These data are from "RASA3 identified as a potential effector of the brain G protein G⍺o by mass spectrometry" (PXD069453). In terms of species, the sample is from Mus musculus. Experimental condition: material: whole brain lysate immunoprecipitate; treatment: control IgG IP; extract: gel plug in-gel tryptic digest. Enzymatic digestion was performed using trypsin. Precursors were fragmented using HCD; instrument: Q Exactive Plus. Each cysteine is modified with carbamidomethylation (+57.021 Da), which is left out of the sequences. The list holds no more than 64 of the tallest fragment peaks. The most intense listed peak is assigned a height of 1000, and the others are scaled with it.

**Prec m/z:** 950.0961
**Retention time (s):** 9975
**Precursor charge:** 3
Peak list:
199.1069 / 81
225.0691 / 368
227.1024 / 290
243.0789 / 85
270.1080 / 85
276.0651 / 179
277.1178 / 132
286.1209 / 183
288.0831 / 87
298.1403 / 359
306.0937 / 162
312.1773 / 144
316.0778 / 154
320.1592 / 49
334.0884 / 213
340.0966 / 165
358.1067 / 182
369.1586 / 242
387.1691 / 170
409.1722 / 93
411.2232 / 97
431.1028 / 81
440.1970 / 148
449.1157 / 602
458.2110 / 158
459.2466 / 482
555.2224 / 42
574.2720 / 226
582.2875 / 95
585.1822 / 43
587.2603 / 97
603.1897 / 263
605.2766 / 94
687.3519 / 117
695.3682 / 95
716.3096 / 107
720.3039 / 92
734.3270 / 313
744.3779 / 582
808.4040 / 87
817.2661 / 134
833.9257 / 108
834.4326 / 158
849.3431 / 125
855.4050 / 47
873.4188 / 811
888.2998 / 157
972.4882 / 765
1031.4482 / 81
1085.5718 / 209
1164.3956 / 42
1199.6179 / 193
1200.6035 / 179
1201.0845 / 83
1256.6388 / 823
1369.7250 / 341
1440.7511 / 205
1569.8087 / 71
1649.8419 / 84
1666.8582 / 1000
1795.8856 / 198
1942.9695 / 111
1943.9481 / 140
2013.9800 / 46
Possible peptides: {"[Acetyl]-MCDPGMTAFEPEALGNLVEGLDFHR": "highly likely, 85%"}
PTMs: acetylation on the N-terminus
Theoretical neutral mass: 2847.2666 Da
Precursor error: -0.1 ppm
Share of listed intensity explained: 77%
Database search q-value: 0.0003
Measured neutral mass: 2847.266 Da
Residues whose order the peaks leave open: M1-C2, P4-G5, M6-T7, H24-R25
Identified fragments: {"199.1069": "int(EP-CO)", "227.1024": "int(EP)", "270.1080": "int(DPG)", "276.0651": "int(CD)", "277.1178": "int(FE)", "286.1209": "int(PGM)", "298.1403": "int(PEA)", "306.0937": "a(2)", "312.1773": "y(2)", "316.0778": "b(2)-H2O", "320.1592": "int(TAF)", "334.0884": "b(2)", "387.1691": "int(PGMT)", "411.2232": "int(PEAL)", "431.1028": "b(3)-H2O", "449.1157": "b(3)", "459.2466": "y(3)", "574.2720": "y(4)", "582.2875": "int(PEALGN)", "585.1822": "b(5)-H2O", "603.1897": "b(5)", "605.2766": "int(PGMTAF)", "687.3519": "y(5)", "744.3779": "y(6)", "817.2661": "b(7)-H2O", "833.9257": "y(15)^2", "834.4326": "y(15)^2 iso1", "855.4050": "y(7)-H2O", "873.4188": "y(7)", "888.2998": "b(8)-H2O", "972.4882": "y(8)", "1085.5718": "y(9)", "1199.6179": "y(10)", "1256.6388": "y(11)", "1369.7250": "y(12)", "1440.7511": "y(13)", "1569.8087": "y(14)", "1649.8419": "y(15)-NH3", "1666.8582": "y(15)", "1795.8856": "y(16)", "1942.9695": "y(17)", "2013.9800": "y(18)"}